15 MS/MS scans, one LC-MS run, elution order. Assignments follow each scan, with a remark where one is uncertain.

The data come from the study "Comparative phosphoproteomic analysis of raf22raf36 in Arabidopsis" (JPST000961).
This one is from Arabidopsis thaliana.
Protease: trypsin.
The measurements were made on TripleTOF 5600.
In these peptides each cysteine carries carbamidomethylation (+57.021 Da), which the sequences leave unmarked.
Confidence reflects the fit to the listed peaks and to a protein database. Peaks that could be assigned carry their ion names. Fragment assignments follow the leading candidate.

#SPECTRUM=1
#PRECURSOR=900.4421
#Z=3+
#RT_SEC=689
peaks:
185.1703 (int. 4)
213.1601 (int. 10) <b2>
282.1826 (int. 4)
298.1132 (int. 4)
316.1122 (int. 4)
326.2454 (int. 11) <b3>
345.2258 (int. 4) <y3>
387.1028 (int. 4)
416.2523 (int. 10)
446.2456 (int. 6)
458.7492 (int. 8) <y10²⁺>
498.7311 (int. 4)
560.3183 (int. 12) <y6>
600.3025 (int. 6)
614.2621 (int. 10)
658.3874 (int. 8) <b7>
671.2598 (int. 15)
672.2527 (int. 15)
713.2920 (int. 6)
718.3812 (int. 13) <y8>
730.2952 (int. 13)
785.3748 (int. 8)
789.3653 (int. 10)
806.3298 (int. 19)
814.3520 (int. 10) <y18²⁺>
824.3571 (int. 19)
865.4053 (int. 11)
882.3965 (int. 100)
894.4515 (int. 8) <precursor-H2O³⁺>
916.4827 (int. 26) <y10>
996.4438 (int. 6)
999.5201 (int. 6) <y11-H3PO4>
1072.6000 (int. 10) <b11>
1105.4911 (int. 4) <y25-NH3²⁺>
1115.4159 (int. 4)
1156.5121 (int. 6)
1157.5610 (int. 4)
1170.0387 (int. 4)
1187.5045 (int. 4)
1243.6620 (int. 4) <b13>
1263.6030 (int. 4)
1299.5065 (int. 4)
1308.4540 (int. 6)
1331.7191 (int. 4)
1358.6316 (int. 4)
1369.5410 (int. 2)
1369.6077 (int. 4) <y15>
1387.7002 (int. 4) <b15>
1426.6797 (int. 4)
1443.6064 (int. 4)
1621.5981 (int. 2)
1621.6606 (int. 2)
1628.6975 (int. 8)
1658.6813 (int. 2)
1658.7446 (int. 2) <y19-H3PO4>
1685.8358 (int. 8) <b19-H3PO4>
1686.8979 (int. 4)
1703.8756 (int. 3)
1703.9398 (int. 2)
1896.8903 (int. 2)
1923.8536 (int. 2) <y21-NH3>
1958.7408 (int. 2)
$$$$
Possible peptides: {"LVLFGGATALEGNSGGTGT[Phospho]PTSAGSAGIR": "80%"}

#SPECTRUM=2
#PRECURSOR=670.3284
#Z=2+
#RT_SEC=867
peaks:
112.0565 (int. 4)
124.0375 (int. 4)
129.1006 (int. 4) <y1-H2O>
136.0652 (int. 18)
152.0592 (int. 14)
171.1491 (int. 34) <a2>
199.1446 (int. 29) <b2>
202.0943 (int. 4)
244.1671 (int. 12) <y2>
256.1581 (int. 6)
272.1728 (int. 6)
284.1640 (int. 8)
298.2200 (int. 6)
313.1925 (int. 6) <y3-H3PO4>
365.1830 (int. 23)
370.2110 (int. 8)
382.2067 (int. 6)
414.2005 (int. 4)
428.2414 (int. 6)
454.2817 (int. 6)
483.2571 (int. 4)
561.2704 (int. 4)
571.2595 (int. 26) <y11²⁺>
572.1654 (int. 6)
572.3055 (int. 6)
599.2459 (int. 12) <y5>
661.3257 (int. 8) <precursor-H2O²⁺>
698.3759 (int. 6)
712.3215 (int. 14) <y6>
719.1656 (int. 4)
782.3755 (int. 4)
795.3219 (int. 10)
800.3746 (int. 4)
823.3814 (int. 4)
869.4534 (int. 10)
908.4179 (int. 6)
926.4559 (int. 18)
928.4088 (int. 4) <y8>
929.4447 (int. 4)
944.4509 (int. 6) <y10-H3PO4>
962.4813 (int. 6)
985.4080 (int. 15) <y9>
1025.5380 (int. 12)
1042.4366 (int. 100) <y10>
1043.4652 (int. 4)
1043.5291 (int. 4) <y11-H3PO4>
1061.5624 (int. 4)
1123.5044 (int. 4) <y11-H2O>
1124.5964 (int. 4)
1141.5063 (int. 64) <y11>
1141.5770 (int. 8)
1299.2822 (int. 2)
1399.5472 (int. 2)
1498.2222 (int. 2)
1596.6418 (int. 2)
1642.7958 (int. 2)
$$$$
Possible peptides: {"VVVGGSELTSS[Phospho]PK": "90%", "VVVGGSELTS[Phospho]SPK": "5%"}
PTMs: phosphorylation on S11

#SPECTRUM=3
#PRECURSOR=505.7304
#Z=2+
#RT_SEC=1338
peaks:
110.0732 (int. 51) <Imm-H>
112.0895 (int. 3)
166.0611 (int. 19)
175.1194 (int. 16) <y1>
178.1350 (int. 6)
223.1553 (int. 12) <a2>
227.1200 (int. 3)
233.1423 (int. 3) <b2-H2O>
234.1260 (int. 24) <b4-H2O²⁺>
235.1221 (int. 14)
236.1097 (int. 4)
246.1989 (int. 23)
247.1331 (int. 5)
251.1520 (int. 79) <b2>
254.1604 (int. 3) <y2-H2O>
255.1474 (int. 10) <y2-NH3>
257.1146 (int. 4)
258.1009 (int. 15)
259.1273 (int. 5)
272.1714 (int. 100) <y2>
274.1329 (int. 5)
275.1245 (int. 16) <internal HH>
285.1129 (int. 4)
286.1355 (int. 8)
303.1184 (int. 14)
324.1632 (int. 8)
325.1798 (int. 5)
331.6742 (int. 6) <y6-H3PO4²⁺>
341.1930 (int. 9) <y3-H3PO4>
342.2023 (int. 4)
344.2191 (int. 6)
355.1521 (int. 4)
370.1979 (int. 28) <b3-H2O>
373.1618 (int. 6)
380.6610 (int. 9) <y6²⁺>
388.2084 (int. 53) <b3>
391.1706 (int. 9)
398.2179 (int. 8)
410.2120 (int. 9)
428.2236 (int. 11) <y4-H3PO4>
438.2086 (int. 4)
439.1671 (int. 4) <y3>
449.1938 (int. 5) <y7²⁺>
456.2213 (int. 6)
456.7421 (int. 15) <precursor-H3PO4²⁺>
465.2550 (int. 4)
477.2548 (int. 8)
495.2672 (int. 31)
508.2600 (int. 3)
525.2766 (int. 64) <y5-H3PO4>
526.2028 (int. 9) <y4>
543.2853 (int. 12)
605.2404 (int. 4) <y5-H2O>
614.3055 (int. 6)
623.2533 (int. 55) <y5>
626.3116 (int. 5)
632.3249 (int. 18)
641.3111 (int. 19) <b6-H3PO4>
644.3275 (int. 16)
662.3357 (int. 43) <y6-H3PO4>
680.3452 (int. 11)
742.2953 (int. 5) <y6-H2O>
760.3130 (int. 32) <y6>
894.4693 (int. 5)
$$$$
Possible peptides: {"IHHPSS[Phospho]PR": "99%"}
PTMs: phosphorylation on S6

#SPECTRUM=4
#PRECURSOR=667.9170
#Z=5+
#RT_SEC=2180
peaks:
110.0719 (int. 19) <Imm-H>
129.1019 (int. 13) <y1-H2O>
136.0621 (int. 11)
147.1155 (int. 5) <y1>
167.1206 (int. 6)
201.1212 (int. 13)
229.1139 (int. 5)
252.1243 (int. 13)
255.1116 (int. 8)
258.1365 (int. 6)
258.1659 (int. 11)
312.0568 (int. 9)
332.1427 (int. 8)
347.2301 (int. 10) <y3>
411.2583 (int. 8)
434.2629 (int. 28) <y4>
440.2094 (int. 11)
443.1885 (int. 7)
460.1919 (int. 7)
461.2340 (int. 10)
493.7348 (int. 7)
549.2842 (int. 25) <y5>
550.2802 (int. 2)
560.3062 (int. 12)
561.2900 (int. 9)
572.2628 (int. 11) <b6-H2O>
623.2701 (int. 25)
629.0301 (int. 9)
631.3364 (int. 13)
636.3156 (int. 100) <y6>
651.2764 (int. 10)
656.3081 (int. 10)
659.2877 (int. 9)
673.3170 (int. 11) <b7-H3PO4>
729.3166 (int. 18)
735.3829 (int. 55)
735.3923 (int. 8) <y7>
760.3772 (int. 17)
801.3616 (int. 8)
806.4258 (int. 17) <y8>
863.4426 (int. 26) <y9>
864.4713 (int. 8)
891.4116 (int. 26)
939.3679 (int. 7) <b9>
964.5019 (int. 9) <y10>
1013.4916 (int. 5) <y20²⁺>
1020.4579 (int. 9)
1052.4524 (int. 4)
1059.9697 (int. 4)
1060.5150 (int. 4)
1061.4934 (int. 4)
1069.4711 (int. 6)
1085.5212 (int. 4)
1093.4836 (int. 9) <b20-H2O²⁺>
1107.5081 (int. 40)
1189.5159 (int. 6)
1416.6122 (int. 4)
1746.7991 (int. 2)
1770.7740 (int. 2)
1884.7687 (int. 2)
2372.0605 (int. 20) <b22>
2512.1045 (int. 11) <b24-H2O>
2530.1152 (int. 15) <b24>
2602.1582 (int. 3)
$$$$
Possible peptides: {"KTDGSTT[Phospho]PAYAHGQHHSIFSPATGAVSDSSLK": "30%", "KTDGS[Phospho]TTPAYAHGQHHSIFSPATGAVSDSSLK": "20%", "KTDGST[Phospho]TPAYAHGQHHSIFSPATGAVSDSSLK": "10%", "KT[Phospho]DGSTTPAYAHGQHHSIFSPATGAVSDSSLK": "10%"}

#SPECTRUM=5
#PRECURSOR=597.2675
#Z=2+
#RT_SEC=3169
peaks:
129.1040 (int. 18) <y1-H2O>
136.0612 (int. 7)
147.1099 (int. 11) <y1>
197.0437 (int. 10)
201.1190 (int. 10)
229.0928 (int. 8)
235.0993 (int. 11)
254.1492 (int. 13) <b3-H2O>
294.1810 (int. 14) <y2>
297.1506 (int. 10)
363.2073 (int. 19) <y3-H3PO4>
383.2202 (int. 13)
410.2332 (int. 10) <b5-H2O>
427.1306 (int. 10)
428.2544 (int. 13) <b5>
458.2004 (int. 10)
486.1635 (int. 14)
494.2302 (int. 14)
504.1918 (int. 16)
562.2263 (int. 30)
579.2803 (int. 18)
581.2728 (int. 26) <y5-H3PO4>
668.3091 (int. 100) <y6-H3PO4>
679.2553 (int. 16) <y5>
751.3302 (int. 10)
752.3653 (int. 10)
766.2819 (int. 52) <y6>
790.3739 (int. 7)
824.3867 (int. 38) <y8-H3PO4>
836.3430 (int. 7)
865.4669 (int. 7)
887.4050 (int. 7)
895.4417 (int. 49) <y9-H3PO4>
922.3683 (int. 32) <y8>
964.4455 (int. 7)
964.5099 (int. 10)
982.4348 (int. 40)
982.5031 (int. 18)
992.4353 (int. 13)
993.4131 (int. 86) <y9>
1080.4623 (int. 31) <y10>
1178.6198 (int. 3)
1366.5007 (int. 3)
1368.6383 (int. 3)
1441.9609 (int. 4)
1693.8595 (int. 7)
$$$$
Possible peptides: {"ISAGVSSMS[Phospho]FK": "95%", "ISAGVSS[Phospho]MSFK": "5%"}
PTMs: phosphorylation on S9

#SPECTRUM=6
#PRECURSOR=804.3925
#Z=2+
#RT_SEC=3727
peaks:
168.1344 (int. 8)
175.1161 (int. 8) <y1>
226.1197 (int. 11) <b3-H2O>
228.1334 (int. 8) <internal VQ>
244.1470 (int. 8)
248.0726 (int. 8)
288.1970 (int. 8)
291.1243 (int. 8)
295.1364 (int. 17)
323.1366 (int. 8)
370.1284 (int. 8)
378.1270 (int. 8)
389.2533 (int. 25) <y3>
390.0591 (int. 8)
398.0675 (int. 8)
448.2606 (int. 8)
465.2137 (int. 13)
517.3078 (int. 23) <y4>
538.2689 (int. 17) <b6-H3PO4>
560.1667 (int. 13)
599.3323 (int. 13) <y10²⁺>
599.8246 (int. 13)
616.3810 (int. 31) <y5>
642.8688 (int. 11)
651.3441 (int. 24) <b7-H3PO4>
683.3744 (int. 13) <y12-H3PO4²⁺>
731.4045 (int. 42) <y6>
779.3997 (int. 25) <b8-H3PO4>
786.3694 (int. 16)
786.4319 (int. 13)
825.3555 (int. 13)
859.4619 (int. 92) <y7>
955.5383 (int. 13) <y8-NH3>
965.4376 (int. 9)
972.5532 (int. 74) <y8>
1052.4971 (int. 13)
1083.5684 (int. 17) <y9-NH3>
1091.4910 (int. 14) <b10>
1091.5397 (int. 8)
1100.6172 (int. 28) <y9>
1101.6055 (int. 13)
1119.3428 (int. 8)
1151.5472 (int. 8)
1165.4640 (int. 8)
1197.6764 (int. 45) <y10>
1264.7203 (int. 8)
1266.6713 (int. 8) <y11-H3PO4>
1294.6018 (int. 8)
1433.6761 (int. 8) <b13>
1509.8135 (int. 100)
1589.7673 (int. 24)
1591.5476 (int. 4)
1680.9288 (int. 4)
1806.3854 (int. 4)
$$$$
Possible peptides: {"GSVS[Phospho]PQLQDVQTLR": "95%"}
PTMs: phosphorylation on S4

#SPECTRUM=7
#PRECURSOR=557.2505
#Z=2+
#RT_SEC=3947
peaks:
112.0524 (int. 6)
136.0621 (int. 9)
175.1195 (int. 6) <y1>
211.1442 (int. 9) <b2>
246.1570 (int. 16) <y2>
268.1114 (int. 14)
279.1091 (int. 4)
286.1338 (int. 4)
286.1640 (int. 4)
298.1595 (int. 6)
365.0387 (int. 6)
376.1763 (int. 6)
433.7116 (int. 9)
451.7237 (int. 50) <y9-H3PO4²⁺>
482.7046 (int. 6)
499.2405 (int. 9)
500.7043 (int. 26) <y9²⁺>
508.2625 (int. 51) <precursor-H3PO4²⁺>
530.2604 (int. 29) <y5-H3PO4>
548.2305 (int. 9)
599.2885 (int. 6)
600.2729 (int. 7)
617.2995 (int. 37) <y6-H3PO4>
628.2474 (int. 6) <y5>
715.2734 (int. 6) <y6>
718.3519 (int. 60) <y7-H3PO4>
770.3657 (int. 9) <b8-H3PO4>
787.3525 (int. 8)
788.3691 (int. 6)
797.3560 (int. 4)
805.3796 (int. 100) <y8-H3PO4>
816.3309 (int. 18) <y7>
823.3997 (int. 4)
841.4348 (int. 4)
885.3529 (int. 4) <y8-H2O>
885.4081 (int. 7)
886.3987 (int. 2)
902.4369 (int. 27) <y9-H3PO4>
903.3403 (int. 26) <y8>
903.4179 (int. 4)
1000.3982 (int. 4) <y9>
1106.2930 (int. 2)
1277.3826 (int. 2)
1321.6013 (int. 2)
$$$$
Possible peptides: {"IPSTSSQS[Phospho]AR": "60%", "IPSTSS[Phospho]QSAR": "40%"}

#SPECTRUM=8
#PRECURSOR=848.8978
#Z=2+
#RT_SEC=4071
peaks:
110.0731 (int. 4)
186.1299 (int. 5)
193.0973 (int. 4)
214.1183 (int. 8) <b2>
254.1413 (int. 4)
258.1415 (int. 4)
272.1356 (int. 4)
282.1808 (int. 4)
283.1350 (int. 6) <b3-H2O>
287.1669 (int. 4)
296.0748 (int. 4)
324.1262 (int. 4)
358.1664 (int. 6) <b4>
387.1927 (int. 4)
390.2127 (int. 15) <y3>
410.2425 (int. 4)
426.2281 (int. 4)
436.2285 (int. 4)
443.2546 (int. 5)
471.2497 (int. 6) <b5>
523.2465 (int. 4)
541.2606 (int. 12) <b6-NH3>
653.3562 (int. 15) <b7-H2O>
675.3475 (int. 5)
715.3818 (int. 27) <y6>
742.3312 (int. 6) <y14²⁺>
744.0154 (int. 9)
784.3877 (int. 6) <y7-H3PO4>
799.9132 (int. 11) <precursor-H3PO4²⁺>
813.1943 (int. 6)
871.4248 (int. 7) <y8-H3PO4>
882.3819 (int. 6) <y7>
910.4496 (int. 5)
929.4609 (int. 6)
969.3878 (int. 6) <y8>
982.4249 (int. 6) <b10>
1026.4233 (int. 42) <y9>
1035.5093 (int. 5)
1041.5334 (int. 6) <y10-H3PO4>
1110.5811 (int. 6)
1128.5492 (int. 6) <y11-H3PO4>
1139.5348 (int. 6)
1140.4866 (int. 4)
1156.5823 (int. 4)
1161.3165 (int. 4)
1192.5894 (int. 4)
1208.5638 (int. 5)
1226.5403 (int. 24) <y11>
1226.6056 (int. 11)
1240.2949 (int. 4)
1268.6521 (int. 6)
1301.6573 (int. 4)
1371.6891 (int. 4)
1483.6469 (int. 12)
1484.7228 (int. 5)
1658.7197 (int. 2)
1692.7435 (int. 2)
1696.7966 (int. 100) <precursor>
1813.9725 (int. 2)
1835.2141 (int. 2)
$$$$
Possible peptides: {"NVSGLSIGSS[Phospho]PLDSQR": "98%"}
PTMs: phosphorylation on S10

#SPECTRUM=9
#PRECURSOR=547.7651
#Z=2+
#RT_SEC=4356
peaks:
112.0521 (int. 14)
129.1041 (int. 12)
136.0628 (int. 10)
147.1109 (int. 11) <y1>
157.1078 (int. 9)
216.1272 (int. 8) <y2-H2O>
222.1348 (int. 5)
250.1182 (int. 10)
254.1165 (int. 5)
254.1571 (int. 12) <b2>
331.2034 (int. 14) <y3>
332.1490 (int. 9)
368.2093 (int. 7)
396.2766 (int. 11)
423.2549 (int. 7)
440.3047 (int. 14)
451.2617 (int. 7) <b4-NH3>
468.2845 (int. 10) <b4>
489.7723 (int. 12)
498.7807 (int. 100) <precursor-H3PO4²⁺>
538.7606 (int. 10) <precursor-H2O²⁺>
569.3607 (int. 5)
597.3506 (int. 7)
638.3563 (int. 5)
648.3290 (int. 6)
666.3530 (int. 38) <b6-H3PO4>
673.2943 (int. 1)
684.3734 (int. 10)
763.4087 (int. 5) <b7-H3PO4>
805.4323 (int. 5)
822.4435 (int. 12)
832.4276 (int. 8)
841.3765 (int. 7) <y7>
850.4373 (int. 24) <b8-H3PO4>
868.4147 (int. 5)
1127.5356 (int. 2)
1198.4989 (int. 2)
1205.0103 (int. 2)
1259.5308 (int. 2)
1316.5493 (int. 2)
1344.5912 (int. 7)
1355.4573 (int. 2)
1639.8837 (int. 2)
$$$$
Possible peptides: {"RPTLES[Phospho]PSK": "90%", "RPTLESPS[Phospho]K": "5%"}
PTMs: phosphorylation on S6

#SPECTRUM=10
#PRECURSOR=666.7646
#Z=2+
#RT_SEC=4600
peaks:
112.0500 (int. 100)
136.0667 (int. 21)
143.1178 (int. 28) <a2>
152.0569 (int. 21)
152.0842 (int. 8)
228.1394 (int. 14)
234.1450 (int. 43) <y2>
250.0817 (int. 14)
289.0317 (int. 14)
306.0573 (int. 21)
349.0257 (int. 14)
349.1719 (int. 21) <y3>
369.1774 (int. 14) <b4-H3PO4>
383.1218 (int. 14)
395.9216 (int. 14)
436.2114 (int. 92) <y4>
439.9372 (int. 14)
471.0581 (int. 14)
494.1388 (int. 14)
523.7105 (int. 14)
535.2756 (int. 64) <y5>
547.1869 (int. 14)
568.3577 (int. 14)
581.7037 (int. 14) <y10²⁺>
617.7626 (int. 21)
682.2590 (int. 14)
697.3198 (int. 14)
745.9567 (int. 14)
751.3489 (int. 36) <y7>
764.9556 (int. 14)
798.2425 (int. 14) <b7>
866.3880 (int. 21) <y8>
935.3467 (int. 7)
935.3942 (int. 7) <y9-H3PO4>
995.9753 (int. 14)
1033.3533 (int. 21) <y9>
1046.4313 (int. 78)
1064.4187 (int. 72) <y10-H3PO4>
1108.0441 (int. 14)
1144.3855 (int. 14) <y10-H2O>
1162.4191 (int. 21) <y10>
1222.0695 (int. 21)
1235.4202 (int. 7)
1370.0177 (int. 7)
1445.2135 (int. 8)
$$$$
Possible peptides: {"AVES[Phospho]DSEVSDSK": "99%"}
PTMs: phosphorylation on S4

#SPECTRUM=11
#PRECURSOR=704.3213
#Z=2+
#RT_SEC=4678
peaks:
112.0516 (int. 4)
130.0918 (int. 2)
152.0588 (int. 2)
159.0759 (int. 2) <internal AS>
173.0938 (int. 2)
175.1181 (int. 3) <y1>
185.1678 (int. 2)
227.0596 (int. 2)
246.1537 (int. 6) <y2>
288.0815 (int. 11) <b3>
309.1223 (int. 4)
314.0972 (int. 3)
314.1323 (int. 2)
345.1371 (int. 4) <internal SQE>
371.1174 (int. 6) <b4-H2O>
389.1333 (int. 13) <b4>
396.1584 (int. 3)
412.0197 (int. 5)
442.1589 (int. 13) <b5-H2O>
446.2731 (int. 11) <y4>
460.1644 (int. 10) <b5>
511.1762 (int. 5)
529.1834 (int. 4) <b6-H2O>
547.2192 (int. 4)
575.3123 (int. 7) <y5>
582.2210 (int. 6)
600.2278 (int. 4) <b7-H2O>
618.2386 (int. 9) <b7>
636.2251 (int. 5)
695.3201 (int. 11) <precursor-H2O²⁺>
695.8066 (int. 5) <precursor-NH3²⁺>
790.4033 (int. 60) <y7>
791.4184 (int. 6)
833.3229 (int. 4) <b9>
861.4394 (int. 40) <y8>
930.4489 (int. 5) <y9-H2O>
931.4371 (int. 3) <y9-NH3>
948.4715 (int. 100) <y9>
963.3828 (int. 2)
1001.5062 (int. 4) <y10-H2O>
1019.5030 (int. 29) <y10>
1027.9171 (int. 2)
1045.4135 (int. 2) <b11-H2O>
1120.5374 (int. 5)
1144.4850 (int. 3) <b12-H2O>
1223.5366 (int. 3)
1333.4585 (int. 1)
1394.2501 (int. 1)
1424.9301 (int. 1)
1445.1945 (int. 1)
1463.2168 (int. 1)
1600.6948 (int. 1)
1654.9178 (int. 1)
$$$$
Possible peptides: {"DGDTASASQETVAR": "99%"}
PTMs: none

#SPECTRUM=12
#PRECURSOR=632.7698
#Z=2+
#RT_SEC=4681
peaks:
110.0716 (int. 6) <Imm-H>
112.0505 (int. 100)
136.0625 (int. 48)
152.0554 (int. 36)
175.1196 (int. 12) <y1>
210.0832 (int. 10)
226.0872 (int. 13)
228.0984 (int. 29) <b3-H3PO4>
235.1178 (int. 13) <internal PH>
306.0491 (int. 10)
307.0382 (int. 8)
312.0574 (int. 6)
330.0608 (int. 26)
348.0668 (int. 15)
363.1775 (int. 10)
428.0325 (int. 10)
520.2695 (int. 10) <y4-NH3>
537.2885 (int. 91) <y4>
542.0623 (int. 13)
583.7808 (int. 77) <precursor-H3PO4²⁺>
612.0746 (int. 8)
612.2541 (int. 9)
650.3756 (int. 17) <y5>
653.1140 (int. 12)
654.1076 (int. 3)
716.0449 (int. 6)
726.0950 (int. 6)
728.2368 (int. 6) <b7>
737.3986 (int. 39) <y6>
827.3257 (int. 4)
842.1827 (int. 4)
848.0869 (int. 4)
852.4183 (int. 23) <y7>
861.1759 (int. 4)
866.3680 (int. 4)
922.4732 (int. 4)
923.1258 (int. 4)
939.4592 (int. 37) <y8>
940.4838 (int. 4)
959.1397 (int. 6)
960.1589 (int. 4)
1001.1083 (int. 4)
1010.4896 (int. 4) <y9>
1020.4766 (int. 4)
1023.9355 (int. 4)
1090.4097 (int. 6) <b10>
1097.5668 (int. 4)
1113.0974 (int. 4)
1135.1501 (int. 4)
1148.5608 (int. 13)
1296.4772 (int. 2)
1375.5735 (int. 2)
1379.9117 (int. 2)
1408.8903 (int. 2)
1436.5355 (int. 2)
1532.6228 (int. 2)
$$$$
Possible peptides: {"S[Phospho]SASDSLPHQR": "85%", "SS[Phospho]ASDSLPHQR": "15%"}
PTMs: phosphorylation on S1

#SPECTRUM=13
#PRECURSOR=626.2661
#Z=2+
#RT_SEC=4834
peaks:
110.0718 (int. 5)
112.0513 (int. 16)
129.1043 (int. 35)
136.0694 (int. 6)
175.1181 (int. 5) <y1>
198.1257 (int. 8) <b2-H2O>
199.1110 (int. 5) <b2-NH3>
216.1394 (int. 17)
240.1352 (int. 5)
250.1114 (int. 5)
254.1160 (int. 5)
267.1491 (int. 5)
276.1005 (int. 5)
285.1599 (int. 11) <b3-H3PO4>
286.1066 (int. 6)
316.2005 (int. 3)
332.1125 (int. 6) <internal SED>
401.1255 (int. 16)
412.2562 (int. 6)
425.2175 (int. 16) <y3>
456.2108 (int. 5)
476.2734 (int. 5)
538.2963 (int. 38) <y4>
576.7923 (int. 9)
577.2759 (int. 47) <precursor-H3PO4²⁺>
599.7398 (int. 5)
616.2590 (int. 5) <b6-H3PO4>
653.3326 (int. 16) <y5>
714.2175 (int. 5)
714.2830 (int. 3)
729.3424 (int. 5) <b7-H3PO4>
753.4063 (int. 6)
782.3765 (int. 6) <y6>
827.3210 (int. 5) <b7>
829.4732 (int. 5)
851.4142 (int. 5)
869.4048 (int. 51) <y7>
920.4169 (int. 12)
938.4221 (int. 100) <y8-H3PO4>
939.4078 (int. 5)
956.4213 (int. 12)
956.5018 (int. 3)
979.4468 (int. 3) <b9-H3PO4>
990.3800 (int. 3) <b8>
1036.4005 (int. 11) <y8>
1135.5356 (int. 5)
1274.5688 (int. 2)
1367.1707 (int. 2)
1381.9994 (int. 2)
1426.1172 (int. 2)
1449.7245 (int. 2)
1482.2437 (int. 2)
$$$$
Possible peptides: {"SKS[Phospho]SEDIYSR": "95%", "S[Phospho]KSSEDIYSR": "5%"}
PTMs: phosphorylation on S3

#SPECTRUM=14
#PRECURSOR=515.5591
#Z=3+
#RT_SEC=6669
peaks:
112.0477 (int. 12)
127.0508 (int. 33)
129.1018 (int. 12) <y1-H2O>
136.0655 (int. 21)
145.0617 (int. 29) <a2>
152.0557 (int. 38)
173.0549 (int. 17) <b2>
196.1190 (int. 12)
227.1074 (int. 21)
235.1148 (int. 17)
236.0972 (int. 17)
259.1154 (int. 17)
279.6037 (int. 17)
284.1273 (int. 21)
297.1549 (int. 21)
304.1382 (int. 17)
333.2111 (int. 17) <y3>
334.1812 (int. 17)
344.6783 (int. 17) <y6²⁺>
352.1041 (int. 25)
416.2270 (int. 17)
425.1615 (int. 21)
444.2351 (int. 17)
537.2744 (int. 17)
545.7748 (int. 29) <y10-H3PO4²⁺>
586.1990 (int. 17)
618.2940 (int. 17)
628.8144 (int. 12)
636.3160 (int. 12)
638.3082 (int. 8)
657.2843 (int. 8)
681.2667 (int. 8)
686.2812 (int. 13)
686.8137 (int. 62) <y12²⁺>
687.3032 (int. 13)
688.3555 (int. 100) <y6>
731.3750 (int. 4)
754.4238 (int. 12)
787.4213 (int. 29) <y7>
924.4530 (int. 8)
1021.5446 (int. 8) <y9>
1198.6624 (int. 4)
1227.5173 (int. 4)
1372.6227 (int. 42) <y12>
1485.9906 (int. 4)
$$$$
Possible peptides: {"GDPSS[Phospho]PHVPEESVK": "85%"}
PTMs: phosphorylation on S5

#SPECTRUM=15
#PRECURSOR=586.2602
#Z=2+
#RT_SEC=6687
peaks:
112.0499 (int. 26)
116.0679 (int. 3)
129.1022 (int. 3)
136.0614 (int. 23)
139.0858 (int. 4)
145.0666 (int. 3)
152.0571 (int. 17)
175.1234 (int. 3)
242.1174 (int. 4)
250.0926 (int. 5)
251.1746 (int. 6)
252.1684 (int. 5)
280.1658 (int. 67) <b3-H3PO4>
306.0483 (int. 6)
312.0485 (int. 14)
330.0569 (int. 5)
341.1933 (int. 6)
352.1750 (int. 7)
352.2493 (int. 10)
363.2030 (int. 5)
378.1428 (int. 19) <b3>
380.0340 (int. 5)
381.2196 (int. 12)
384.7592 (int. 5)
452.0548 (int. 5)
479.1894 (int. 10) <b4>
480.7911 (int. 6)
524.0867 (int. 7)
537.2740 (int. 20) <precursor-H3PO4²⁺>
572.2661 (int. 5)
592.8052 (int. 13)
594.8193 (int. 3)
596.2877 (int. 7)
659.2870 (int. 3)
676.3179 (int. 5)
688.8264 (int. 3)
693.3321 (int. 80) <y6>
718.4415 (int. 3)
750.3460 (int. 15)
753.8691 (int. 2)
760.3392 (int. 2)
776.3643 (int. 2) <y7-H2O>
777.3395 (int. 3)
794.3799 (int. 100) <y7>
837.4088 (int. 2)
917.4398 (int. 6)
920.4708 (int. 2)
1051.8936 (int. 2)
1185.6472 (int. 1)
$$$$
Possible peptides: {"S[Phospho]PITPSGYNR": "90%"}
PTMs: phosphorylation on S1